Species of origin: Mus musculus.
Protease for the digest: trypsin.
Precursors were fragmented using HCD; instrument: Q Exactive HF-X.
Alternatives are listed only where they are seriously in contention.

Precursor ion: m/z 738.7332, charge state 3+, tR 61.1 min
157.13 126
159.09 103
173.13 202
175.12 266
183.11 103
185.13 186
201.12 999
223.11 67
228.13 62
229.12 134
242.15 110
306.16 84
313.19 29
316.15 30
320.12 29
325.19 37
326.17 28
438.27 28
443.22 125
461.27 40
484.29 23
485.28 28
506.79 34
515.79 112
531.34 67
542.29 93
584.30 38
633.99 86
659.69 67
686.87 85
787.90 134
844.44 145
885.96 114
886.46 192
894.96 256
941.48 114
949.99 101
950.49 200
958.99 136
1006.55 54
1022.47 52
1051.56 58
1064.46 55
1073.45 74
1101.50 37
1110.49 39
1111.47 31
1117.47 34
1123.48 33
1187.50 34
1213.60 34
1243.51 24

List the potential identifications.
LAIQTISDNLDLRDDSRLR [firm]

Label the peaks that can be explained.
157.13 a2, 173.13 int IS-CO, 175.12 y1, 183.11 int IS-H2O, 185.13 b2, 201.12 int IS, 228.13 int NL, 229.12 int LD, 242.15 int IQ, 313.19 int AIQ, 316.15 int ISD, 506.79 y8-H2O^2+, 515.79 y8^2+, 531.34 y4, 686.87 y11^2+, 787.90 y13^2+, 844.44 y14^2+, 885.96 b16^2+, 886.46 y15-NH3^2+, 894.96 y15^2+, 949.99 y16-H2O^2+, 950.49 y16-NH3^2+, 958.99 y16^2+